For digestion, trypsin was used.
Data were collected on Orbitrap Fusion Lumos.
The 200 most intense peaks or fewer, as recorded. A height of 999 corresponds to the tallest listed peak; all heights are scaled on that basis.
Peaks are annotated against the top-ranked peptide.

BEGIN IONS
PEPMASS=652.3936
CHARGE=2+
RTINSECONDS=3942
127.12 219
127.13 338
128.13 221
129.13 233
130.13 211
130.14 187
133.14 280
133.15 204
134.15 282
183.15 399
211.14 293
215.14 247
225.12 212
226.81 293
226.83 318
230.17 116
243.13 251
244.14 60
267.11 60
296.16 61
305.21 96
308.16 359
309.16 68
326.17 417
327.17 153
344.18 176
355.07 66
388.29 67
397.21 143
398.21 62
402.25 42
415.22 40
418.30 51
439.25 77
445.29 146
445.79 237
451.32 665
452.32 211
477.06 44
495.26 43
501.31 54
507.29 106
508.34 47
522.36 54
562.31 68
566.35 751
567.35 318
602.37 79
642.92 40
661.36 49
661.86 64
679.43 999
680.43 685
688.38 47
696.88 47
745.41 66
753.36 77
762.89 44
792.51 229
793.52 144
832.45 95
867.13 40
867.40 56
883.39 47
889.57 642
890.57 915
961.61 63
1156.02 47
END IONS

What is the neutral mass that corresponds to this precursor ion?
Computed: 1302.773 Da. Method: (m/z − 1.00728) × 2.

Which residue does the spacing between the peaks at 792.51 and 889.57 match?
A residue mass of 97.05, that of proline (P), matches the observed gap of 97.06.

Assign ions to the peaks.
451.32 = y1, 566.35 = y2, 679.43 = y3, 792.51 = y4, 889.57 = y5, 445.29 = y5++, 243.13 = b2, 344.18 = b3, 415.22 = b4, 225.12 = b2-H2O, 326.17 = b3-H2O, 397.21 = b4-H2O, 215.14 = a2, 183.15 = PI-CO internal, 211.14 = PI internal, 439.25 = PILD internal, 305.21 = whole tag, 127.12 = tag reporter, 127.13 = tag reporter, 128.13 = tag reporter, 129.13 = tag reporter, 130.13 = tag reporter, 130.14 = tag reporter, 133.14 = tag reporter, 133.15 = tag reporter, 134.15 = tag reporter, 244.14 = b2 isotope, 327.17 = b3-H2O isotope, 398.21 = b4-H2O isotope, 452.32 = y1 isotope, 567.35 = y2 isotope, 680.43 = y3 isotope, 793.52 = y4 isotope

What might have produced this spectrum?
ELTAPILDK(+304.21)
ID confidence: very strong, 99%

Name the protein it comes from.
OmpH protein (ompH, Q6MMX8), residues 113 to 121.

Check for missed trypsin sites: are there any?
None.

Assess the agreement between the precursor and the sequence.
Since the calculated m/z is 652.3933, the error works out to +0.5 ppm.